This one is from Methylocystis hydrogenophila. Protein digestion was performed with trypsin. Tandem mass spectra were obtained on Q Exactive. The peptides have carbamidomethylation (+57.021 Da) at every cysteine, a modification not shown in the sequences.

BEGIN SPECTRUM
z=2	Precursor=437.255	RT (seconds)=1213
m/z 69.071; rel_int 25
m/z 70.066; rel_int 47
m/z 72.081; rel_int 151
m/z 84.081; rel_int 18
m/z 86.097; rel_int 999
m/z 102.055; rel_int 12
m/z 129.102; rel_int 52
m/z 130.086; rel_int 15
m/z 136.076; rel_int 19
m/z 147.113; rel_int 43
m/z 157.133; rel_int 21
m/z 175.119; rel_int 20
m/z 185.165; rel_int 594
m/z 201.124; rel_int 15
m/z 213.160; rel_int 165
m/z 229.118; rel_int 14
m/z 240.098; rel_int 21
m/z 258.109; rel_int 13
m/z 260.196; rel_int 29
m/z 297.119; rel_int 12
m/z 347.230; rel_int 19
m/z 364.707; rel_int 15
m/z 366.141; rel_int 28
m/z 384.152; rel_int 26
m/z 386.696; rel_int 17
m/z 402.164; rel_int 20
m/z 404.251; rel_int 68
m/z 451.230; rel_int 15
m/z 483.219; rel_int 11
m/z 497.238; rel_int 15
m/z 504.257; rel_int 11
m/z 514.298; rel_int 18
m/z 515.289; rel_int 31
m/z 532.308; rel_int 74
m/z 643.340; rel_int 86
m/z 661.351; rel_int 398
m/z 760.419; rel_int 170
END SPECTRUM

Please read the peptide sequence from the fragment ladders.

The neutral mass of the precursor (m/z 437.255, 2+) is 872.495 Da.

y ions read from the C-terminal end; the starting point is water plus a proton (19.018):
y1 147.113: +128.095 = K
y2 260.196: +113.083 = L/I
y3 347.230: +87.034 = S
y4 404.251: +57.021 = G
y5 532.308: +128.057 = Q
y6 661.351: +129.043 = E
y7 760.419: +99.068 = V
From the last y ion to the whole peptide (MH+): 113.08 = L/I

Spectrum assigned to IVEQGSIK (calc. 872.497 Da). Note that the steps do not separate L from I.

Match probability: 99%
Marked peaks:
- 72.08: immonium V
- 84.08: immonium K-NH3
- 86.10: immonium L/I
- 102.06: immonium E
- 129.10: y1-H2O
- 130.09: y1-NH3
- 147.11: y1
- 185.17: a2
- 201.12: SI internal
- 213.16: b2
- 229.12: VE internal
- 240.10: EQ-H2O internal
- 258.11: EQ internal
- 260.20: y2
- 347.23: y3
- 402.16: EQGS internal
- 404.25: y4
- 514.30: y5-H2O
- 532.31: y5
- 643.34: y6-H2O
- 661.35: y6
- 760.42: y7